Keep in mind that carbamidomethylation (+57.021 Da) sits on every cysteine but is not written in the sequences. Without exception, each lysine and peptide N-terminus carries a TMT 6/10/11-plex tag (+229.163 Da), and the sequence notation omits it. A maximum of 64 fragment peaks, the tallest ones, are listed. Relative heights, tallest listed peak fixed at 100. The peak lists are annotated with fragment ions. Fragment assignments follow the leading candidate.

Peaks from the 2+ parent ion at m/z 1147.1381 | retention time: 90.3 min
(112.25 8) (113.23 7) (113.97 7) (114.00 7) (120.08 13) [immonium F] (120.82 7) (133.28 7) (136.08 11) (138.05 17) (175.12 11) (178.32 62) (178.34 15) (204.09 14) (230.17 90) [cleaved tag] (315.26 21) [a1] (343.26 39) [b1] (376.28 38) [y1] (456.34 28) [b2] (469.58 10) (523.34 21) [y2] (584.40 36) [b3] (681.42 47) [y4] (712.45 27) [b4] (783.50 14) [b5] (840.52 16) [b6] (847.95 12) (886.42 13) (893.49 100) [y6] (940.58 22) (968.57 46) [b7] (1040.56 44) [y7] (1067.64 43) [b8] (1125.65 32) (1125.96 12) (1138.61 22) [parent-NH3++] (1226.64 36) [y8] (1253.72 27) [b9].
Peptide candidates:
1. IIQQAGQVWFPDSAFK (prob. 99%)
Chemical formula: C103[13C]8H167N23[15N]2O27 | Error: -2.4 ppm | Share of listed intensity explained: 72% | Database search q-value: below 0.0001 | Species: Homo sapiens

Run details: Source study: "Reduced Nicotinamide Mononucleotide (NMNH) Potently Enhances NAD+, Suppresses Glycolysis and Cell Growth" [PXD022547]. The sample derives from Homo sapiens. Conditions of this sample: material: cultured cells. Protease for the digest: trypsin. Instrument and fragmentation method: Orbitrap Fusion Lumos, HCD.